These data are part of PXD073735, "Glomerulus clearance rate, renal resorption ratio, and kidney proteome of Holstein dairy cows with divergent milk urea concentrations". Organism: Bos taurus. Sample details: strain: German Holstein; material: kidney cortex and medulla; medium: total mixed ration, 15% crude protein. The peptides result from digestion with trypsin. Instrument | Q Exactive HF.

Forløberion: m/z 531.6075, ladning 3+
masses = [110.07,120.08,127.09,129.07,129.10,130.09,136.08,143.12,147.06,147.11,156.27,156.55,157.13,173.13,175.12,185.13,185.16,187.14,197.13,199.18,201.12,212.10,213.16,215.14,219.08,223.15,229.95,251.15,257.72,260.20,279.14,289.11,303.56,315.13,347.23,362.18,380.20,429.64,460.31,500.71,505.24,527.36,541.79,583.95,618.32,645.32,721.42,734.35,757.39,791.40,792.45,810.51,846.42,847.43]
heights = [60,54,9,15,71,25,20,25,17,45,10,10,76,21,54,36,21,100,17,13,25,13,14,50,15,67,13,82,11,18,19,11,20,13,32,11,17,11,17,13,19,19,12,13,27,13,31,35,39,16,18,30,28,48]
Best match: AIANEC(+71.04)QANFISIK
ID confidence: 99%
Mods: propionamide on C6
Monoisotopic mass: 1591.8028 Da
Explained intensity: 29%
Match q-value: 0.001
Taxon: Bos taurus
Precursor neutral mass: 1591.801 Da
Peak annotations: {"120.08": "immonium F", "129.10": "y1-H2O", "130.09": "y1-NH3", "147.11": "y1", "157.13": "a2", "185.13": "b2", "260.20": "y2", "315.13": "internal ANE", "347.23": "y3", "460.31": "y4", "721.42": "y6", "792.45": "y7"}